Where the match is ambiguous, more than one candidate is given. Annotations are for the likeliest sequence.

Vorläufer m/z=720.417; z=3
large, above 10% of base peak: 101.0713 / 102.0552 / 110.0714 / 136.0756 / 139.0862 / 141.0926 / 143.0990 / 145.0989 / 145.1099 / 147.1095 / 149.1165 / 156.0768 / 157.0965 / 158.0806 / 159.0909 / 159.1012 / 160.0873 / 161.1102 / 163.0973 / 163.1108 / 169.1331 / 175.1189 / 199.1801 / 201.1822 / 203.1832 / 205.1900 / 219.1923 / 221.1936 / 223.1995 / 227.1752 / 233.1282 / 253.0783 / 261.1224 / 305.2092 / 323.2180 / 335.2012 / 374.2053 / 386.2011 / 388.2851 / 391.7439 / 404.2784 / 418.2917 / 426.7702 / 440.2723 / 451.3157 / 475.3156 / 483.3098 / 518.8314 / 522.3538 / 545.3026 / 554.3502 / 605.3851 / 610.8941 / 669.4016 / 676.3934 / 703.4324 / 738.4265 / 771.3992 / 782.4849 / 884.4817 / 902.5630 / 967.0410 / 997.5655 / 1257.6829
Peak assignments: {"y1": 175.1189, "y4": 545.3026, "y6": 771.3992, "y6++": 386.2011, "y7": 884.4817, "y8": 997.5655, "y10": 1257.6829, "y14++": 967.0410, "b2": 227.1752, "b6": 902.5630, "a2": 199.1801, "internal-PYI": 374.2053, "internal-AGDK[+304.2054]": 676.3934, "immonium Q": 101.0713, "immonium E": 102.0552, "immonium Y": 136.0756}
Top hit: ILAGDK[+304.2054]PYILPEELQR - probable, 90%
Modified residues: an iTRAQ 8-plex tag on K6; Elemental formula: C92[13C]7H163N24[15N]O28; Calculated mass: 2158.2305 Da; Explained intensity: 28%; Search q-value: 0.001; Source protein: Alpha-actinin, sarcomeric (C7M84_009022, A0A3R7SS49); Protein's organism: Penaeus vannamei; Measured neutral mass: 2158.229 Da

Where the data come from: The biological material was derived from Penaeus vannamei. Sample details: material: hepatopancreas; treatment: white spot syndrome virus infection; time: 12 h post infection. Enzymatic digestion was performed using trypsin. Recorded on Q Exactive HF.